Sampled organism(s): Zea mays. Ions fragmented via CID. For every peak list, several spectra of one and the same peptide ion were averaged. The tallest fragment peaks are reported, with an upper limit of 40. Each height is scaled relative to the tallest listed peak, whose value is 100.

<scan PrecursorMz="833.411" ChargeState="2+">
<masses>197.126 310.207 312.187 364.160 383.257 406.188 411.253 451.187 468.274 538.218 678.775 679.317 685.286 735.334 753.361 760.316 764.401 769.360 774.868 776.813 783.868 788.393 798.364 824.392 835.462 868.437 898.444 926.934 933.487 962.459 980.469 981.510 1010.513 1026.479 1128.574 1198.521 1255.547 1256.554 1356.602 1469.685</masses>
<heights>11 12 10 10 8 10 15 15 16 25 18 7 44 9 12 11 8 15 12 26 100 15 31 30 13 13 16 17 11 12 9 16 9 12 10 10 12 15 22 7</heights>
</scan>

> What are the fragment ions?
364.160 (y3), 451.187 (y4), 538.218 (y5), 685.286 (y6), 798.364 (y7), 1026.479 (y9), 1198.521 (y11), 1255.547 (y12), 1356.602 (y13), 1469.685 (y14), 735.334 (y14(2+)), 783.868 (y15(2+)), 197.126 (b2), 310.207 (b3), 411.253 (b4), 468.274 (b5), 769.360 (b8), 868.437 (b9), 981.510 (b10), 1128.574 (b11), 774.868 (y15-H2O(2+)), 383.257 (a4), 824.392 (precursor-H2O(2+)), 312.187 (int. PLT), 1256.554 (y12 M+1)

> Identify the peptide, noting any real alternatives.
VPLTGGDEVIFSSC[+57.0215]GK (secure)